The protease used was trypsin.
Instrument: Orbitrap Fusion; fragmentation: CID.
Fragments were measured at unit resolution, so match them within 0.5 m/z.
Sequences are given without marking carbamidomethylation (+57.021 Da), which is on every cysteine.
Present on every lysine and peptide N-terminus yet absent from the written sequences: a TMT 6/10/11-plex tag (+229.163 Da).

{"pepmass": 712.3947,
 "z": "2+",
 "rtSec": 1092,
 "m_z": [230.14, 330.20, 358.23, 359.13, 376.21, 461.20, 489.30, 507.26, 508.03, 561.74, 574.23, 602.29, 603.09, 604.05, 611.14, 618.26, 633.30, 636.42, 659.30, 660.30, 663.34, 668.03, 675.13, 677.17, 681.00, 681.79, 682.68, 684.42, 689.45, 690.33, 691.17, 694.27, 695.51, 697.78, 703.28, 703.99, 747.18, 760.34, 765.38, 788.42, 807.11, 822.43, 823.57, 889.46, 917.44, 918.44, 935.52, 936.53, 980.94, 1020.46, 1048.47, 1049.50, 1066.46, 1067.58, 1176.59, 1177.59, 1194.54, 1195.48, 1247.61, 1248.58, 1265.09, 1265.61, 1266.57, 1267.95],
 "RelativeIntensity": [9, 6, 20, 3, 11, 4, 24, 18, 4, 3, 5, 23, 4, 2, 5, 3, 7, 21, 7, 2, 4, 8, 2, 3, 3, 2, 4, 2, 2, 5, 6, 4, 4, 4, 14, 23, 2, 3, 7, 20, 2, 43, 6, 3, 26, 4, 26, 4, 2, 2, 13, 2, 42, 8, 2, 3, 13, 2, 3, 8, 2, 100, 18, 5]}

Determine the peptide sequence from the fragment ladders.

Precursor m/z 712.3947 at 2+ works out to 1422.775 Da neutral mass.

y ions read from the C-terminal end; the starting point is water plus a proton (19.018):
y1 376.21: +357.19 = K(+229.16)
y2 507.26: +131.05 = M
y3 636.42: +129.16 = E
y4 765.38: +128.96 = E
y5 822.43: +57.05 = G
y6 935.52: +113.09 = L/I
y7 1066.46: +130.94 = M
Last y ion to whole peptide (MH+): 357.32 = Q with the terminal +229.16

b series from the N-terminal end, starting value H+ (1.007):
b1 358.23: +357.22 = Q with the terminal +229.16
b3 602.29: +244.06 = a gap that could be D + E, or F + P, or L/I + M, or M(+15.99) + P
b4 659.30: +57.01 = G
b5 788.42: +129.12 = E
b6 917.44: +129.02 = E
b7 1048.47: +131.03 = M
End of the b ladder to MH+ - H2O: 357.30 = K(+229.16)

The matching peptide is QMLGEEMK; 1422.762 Da is its calculated mass. The ladders do not distinguish L from I.

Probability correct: 99%
Ions assigned:
330.20  a1
358.23  b1
376.21  y1
461.20  a2
489.30  b2 or y2-H2O
507.26  y2
602.29  b3
603.09  b3 isotope
618.26  y3-H2O
636.42  y3
659.30  b4
660.30  b4 isotope
703.28  p-H2O²⁺
765.38  y4
788.42  b5
822.43  y5
823.57  y5 isotope
889.46  a6
917.44  b6
935.52  y6
936.53  y6 isotope
1048.47  b7
1066.46  y7
1067.58  y7 isotope